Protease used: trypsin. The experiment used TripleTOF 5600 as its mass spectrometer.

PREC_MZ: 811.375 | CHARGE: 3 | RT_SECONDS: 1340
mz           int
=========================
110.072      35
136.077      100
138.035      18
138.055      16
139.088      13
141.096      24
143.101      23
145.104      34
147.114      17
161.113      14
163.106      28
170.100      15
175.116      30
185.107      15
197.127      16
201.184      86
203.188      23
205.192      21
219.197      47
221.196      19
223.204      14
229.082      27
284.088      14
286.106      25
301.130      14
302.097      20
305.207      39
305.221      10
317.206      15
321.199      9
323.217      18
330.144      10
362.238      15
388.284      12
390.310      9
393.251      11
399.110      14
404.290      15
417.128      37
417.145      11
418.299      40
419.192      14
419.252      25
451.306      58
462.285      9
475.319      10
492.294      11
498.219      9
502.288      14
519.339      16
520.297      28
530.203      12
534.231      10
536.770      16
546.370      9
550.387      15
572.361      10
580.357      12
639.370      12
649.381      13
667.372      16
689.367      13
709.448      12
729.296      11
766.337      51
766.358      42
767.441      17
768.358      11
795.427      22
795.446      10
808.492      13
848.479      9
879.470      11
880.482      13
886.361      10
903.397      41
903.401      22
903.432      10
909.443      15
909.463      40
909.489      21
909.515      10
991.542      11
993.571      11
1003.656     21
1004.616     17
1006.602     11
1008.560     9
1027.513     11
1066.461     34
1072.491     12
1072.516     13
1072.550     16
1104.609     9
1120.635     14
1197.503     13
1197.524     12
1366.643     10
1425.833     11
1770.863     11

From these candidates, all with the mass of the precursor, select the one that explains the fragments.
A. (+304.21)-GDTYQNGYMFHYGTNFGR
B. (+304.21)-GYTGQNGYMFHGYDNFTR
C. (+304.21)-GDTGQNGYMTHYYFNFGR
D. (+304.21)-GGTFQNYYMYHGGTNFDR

D

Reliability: confident, 99%
Peak annotations:
| m/z | ion |
|---|---|
| 110.072 | imm H |
| 136.077 | imm Y |
| 175.116 | y1 |
| 362.238 | b1 |
| 419.252 | b2 |
| 502.288 | b3-H2O |
| 520.297 | b3 |
| 534.231 | y4-NH3 |
| 639.370 | a4 |
| 667.372 | b4 |
| 766.358 | y7 |
| 795.427 | b5 |
| 886.361 | y8-NH3 |
| 903.401 | y8 |
| 909.463 | b6 |
| 1066.461 | y9 |
| 1072.550 | b7 |
| 1197.503 | y10 |
| 1366.643 | b9 |